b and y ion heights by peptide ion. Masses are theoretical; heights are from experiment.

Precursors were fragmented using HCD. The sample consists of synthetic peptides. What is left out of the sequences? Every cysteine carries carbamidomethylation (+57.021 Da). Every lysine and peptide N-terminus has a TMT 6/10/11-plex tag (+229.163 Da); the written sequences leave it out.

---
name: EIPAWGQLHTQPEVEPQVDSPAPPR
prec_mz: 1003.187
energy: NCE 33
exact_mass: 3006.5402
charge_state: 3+
data:
  175.119: 3.1  # y1
  272.172: 1.5  # y2
  359.213: 43.1  # b1
  369.224: 20.0  # y3
  472.297: 67.7  # b2
  532.280: 4.6  # y10++
  537.314: 10.8  # y5
  569.350: 3.1  # b3
  624.346: 100.0  # y6
  631.348: 55.4  # b9++
  640.387: 33.8  # b4
  681.872: 63.1  # b10++
  739.373: 7.7  # y7
  745.901: 61.5  # b11++
  759.383: 6.2  # y14++
  794.428: 3.1  # b12++
  826.466: 12.3  # b5
  838.442: 3.1  # y8
  858.949: 10.8  # b13++
  883.488: 10.8  # b6
  908.483: 7.7  # b14++
  942.466: 7.7  # y17++
  966.500: 3.1  # y9
  973.004: 12.3  # b15++
  1011.546: 30.8  # b7
  1063.553: 40.0  # y10
  1085.560: 1.5  # b17++
  1124.630: 35.4  # b8
  1184.588: 3.1  # y21++
  1192.596: 13.8  # y11
  1261.689: 4.6  # b9
  1291.664: 6.2  # y12
  1420.707: 3.1  # y13
  1490.795: 1.5  # b11
  1517.759: 40.0  # y14
  1645.818: 3.1  # y15
  1746.866: 3.1  # y16

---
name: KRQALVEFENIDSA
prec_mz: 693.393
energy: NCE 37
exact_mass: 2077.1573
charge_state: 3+
data:
  177.087: 39.0  # y2
  292.114: 4.0  # y3
  372.268: 3.0  # b2++
  436.298: 3.0  # b3++
  471.816: 8.0  # b4++
  528.358: 20.0  # b5++
  577.892: 22.0  # b6++
  587.428: 1.0  # b1
  642.414: 100.0  # b7++
  715.948: 31.0  # b8++
  780.469: 67.0  # b9++
  837.491: 86.0  # b10++
  894.033: 2.0  # b11++
  951.546: 8.0  # b12++
  1055.709: 1.0  # b5
  1283.820: 2.0  # b7

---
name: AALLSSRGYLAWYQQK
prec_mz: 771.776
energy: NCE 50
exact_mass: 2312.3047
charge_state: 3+
data:
  301.207: 85.0  # b1
  372.244: 95.0  # b2
  376.276: 73.0  # y1
  485.328: 100.0  # b3
  504.334: 13.0  # y2
  598.413: 52.0  # b4
  631.377: 5.0  # b10++
  632.393: 9.0  # y3
  685.445: 27.0  # b5
  772.477: 10.0  # b6
  795.456: 6.0  # y4

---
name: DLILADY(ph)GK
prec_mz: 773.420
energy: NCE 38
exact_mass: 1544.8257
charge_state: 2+
data:
  345.197: 89.0  # b1
  376.276: 21.0  # y1
  433.297: 23.0  # y2
  458.281: 97.0  # b2
  571.365: 100.0  # b3
  676.327: 46.0  # y3
  684.449: 52.0  # b4
  755.486: 23.0  # b5
  791.354: 25.0  # y4
  862.391: 50.0  # y5
  870.513: 39.0  # b6
  975.475: 46.0  # y6
  1088.559: 12.0  # y7
  1113.543: 4.0  # b7
  1170.565: 2.0  # b8
  1201.643: 13.0  # y8

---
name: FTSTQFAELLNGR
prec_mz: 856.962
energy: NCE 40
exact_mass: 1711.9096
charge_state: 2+
data:
  175.119: 55.0  # y1
  232.140: 28.0  # y2
  346.183: 26.0  # y3
  377.239: 85.0  # b1
  459.267: 27.0  # y4
  478.286: 40.0  # b2
  565.318: 32.0  # b3
  572.352: 67.0  # y5
  666.366: 31.0  # b4
  701.394: 14.0  # y6
  772.431: 19.0  # y7
  794.425: 100.0  # b5
  919.500: 18.0  # y8
  941.493: 33.0  # b6
  1012.530: 28.0  # b7
  1047.558: 10.0  # y9
  1141.573: 37.0  # b8
  1148.606: 10.0  # y10
  1235.638: 16.0  # y11
  1254.657: 7.0  # b9
  1336.686: 18.0  # y12
  1538.805: 3.0  # b12

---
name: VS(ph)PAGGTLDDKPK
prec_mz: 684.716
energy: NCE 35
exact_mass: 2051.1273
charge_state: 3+
data:
  329.239: 23.0  # b1
  376.276: 24.0  # y1
  415.797: 100.0  # y3++
  473.328: 73.0  # y2
  496.237: 8.0  # b2
  530.824: 5.0  # y5++
  587.366: 5.0  # y6++
  637.890: 2.0  # y7++
  664.327: 3.0  # b4
  666.400: 6.0  # y8++
  694.911: 13.0  # y9++
  730.430: 6.0  # y10++
  778.956: 45.0  # y11++
  830.586: 7.0  # y3
  945.613: 3.0  # y4
  1060.640: 4.0  # y5
  1107.528: 2.0  # b9
  1388.815: 1.0  # y9